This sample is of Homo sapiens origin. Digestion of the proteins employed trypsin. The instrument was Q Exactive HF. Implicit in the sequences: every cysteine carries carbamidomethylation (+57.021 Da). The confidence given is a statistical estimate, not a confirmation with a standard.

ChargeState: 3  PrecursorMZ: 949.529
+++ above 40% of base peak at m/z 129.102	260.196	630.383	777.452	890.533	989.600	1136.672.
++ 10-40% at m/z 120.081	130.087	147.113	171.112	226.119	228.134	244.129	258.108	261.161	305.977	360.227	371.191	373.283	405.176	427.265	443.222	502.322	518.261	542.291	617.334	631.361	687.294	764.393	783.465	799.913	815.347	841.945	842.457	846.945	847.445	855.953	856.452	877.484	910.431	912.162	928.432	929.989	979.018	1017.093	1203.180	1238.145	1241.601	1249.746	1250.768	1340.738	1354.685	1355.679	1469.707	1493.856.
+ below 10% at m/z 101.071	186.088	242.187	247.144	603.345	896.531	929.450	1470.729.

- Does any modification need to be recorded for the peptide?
  None.

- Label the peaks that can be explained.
  147.113 y1; 260.196 y2; 373.283 y3; 502.322 y4; 630.383 y6; 777.452 y7; 890.533 y8; 989.600 y9; 1136.672 y10; 1249.746 y11; 171.112 b2; 228.134 b3; 443.222 b5; 687.294 b7; 815.347 b8; 928.432 b9; 1241.601 b12; 1354.685 b13; 1469.707 b14; 855.953 b16++; 979.018 b18++; 129.102 y1-H2O; 130.087 y1-NH3; 242.187 y2-H2O; 910.431 b9-H2O; 846.945 b16-H2O++; 847.445 b16-NH3++; 186.088 internal NA; 244.129 internal DK; 247.144 internal FV; 258.108 internal QE; 261.161 internal LF; 360.227 internal LFV; 371.191 internal GAEI; 405.176 internal FGAE; 427.265 internal IKNA; 101.071 imm. Q; 120.081 imm. F; 856.452 b16++ isotope; 1355.679 b13 isotope

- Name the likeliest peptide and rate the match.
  {"LGGSQEDQIKNAIDKLFVLFGAEILK": "99%"}

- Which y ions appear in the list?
  y1, y2, y3, y4, y6, y7, y8, y9, y10 and y11.

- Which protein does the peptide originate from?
  Transaldolase (TALDO1, P37837), residues 72 to 97.

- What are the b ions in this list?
  b2, b3, b5, b7, b8, b9, b12, b13, b14, b16 and b18.